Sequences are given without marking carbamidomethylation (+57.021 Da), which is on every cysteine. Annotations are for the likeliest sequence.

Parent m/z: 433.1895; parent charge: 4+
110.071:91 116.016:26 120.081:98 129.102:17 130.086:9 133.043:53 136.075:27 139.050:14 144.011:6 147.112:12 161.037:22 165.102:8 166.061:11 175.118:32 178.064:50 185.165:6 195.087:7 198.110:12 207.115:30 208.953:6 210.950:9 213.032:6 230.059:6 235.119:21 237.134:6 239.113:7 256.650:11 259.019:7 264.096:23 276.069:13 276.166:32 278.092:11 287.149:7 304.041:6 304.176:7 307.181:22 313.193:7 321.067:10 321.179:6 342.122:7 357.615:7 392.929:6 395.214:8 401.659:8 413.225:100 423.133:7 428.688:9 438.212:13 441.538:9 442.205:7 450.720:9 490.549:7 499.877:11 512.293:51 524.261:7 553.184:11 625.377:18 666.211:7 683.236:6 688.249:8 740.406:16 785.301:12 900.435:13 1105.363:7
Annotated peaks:
175.118,y1 +R
276.166,y2 +T
413.225,y3 +H
207.115,y3++
512.293,y4 +V
256.650,y4++
625.377,y5 +L
313.193,y5++
740.406,y6 +D
900.435,y7 +C
450.720,y7++
438.212,y11+++
321.067,b2 +CC
278.092,b4++ +PH
683.236,b6 +GA
342.122,b6++
1105.363,b9 +FCD
553.184,b9++
395.214,y3-H2O
198.110,y3-H2O++
442.205,y7-NH3++
133.043,a1
428.688,p-H2O++++
195.087,internal HG
235.119,internal PH
237.134,internal VH
239.113,internal HT
423.133,internal FCD
110.071,H immonium
120.081,F immonium
Assignment: CCPHGAFCDLVHTR [99%]
Modifications: only the fixed ones
Chemical formula: C71H108N24O21S3
Mass error: +0.3 ppm
Intensity explained: 63%
Protein's organism: Homo sapiens

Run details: The sample under study is from Homo sapiens. Conditions of this sample: material: urine; clinical group: healthy; extract: protein fraction (ultrafiltration retentate, digested); fraction: fraction 7-9; method: LC-MS/MS, Q Exactive. Fragmentation type: HCD.